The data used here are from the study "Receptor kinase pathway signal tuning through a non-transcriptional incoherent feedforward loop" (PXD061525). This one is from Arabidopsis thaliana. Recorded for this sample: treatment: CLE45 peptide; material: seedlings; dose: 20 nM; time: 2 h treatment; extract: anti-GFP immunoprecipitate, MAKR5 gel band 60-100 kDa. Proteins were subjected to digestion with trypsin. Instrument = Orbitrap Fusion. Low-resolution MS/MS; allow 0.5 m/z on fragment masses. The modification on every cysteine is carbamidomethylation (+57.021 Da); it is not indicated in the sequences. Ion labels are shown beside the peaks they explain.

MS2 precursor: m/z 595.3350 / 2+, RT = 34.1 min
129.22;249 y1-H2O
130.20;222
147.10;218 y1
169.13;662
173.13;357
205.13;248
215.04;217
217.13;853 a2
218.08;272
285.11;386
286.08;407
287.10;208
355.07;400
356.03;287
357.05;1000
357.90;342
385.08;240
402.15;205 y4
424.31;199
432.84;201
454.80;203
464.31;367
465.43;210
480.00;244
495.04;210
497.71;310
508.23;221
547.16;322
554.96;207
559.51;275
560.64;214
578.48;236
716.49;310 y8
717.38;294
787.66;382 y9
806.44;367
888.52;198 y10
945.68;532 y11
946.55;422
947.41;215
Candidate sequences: {"LMGTAGGLSALAK": "secure, 99%"}
Formula: C51H92N14O16S
Monoisotopic mass: 1188.6536 Da
Precursor error: +1.5 ppm
Precursor neutral mass: 1188.655 Da
Order not fixed by the main ion series: L1-M2, G6-S9, A10-A12